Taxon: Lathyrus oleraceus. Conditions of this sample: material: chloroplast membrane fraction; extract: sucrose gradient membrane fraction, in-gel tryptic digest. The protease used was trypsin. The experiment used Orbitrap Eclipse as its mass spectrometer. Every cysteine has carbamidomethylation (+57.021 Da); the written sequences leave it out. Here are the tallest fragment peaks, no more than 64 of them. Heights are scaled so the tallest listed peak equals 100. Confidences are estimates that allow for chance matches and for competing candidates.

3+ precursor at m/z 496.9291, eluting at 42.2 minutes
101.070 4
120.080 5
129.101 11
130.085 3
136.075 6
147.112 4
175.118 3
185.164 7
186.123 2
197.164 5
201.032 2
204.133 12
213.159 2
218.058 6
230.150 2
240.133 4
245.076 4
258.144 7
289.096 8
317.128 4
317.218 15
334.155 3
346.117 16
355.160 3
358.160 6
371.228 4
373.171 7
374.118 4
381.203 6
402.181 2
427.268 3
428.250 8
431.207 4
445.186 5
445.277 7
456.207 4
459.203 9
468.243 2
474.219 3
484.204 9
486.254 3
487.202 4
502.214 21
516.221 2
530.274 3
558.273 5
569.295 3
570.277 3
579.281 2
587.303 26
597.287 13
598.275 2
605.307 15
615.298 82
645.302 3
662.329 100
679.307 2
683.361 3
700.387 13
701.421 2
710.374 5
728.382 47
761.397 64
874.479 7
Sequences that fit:
- KEDEIIVGCQLGK [secure, 98%]
Mods: only the fixed ones | Formula: C63H109N17O22S | Error: +0.1 ppm | Intensity explained: 90% | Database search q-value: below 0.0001 | Taxon: Pisum sativum | Observed mass: 1487.765 Da | Residues whose order the peaks leave open: K1-E2
Interpreted peaks:
y1+	147.112
y2+	204.133
y3+	317.218
y4+	445.277
y5+	605.307
y6+	662.329
y7+	761.397
y7++	381.203
y8+	874.479
b2+	258.144
b3+	373.171
b4+	502.214
b5+	615.298
b6+	728.382
y1-H2O+	129.101
y1-NH3+	130.085
y2-H2O+	186.123
y4-H2O+	427.268
y4-NH3+	428.250
y6-NH3+	645.302
b2-H2O+	240.133
b3-H2O+	355.160
b4-H2O+	484.204
b5-H2O+	597.287
b5-NH3+	598.275
b6-H2O+	710.374
a2+	230.150
a4+	474.219
a5+	587.303
a6+	700.387
int. IV-CO	185.164
int. IV	213.159
int. GC	218.058
int. ED	245.076
int. CQ	289.096
int. VGC	317.128
int. GCQ	346.117
int. DEI	358.160
int. EDE	374.118
int. CQL	402.181
int. VGCQ	445.186
int. GCQL	459.203
int. EDEI	487.202
imm(Q)	101.070